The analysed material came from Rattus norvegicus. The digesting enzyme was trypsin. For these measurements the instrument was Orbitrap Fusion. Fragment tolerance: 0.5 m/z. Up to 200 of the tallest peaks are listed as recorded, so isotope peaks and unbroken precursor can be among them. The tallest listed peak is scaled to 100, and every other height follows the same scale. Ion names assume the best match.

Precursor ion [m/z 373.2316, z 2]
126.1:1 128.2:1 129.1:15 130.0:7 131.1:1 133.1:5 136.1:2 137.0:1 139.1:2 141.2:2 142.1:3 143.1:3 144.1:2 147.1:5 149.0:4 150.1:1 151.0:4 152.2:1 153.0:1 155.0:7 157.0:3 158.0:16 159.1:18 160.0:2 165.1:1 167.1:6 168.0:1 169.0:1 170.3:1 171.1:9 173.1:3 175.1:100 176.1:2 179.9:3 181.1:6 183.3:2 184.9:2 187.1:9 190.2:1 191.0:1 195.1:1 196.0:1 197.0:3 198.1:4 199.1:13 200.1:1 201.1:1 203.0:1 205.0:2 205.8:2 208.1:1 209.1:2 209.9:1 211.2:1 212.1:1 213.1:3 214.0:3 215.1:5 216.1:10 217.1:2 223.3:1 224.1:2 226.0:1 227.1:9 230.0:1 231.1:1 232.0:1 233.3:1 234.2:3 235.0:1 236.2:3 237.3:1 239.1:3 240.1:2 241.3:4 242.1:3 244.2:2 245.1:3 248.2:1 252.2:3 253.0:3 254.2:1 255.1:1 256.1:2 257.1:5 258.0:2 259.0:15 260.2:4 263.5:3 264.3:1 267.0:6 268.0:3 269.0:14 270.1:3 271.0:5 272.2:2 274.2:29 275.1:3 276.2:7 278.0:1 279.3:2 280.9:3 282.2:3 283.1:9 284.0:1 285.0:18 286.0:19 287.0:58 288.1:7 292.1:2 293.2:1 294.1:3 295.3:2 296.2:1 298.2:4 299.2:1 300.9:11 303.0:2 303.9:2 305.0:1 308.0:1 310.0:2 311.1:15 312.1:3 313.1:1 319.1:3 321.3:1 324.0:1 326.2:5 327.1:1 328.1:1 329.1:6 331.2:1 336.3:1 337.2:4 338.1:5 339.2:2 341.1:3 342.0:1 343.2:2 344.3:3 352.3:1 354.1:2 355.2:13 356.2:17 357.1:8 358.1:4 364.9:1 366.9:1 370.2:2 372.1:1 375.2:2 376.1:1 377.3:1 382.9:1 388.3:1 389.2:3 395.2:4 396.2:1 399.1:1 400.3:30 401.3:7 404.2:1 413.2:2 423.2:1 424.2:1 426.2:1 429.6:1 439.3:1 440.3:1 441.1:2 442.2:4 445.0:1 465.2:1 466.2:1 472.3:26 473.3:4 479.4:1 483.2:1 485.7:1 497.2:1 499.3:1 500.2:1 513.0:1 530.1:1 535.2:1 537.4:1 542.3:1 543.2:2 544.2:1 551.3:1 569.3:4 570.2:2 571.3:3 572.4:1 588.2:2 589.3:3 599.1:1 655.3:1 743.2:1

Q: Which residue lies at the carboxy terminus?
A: That is arginine (R).

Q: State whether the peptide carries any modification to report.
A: No.

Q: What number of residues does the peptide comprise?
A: It has 7 residues.

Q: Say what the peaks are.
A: 274.2 (y2 +VR), 472.3 (b5), 147.1 (a2), 158.0 (y1-NH3 or b2-NH3), 175.1 (y1 or b2), 473.3 (b5 isotope)

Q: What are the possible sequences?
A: SSLLAVR
Confidence in the match: strong, 85%
Runners-up: another sequence or form [very weak, 15%]

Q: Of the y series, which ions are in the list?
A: y2.

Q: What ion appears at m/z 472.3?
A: The ion observed at m/z 472.3 is b5. It represents the first 5 residues (SSLLA), charge 1+.